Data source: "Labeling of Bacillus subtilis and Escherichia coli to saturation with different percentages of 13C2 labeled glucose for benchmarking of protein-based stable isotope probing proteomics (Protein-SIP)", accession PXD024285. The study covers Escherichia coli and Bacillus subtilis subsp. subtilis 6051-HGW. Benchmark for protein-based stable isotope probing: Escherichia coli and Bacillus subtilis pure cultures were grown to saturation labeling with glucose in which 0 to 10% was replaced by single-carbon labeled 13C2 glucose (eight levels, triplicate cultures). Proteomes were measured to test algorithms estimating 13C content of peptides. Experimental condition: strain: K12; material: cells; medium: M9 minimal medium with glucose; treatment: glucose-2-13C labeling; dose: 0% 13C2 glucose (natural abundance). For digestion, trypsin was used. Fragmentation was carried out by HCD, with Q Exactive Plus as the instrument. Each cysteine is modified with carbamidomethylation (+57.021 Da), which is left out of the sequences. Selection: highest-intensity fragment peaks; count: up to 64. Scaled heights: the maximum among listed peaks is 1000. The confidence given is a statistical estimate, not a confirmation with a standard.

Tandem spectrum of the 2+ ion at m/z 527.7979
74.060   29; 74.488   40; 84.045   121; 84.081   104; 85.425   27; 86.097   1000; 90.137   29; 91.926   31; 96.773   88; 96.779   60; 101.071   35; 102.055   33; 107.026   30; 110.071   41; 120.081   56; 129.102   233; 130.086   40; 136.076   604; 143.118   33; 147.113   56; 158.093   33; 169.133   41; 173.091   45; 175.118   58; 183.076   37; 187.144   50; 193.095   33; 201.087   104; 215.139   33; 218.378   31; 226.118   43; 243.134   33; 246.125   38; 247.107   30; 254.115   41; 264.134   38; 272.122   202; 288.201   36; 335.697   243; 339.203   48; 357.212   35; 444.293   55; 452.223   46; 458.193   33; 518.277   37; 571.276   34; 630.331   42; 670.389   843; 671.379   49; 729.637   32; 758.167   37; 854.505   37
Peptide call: EAALPEGVLR [very high]
Mods: none
Formula: C46H79N13O15
Monoisotopic mass: 1053.5819 Da
Mass error: -0.6 ppm
Share of listed intensity explained: 56%
Bonds covered: 6 of 9
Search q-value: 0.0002
From protein: Multifunctional conjugation protein TraI (traI, P14565)
Taxon: Escherichia coli
Observed mass: 1053.581 Da
Order not shown by the fragments: E1-A2, P5-E6, G7-V8
Fragment matches: y1 175.118 | y2 288.201 | y4 444.293 | y6 670.389 | y6²⁺ 335.697 | y8 854.505 | b2 201.087 | b3 272.122 | y1-NH3 158.093 | b2-H2O 183.076 | b3-H2O 254.115 | a1 102.055 | a2 173.091 | imm E-H2O 84.045 | imm L/I 86.097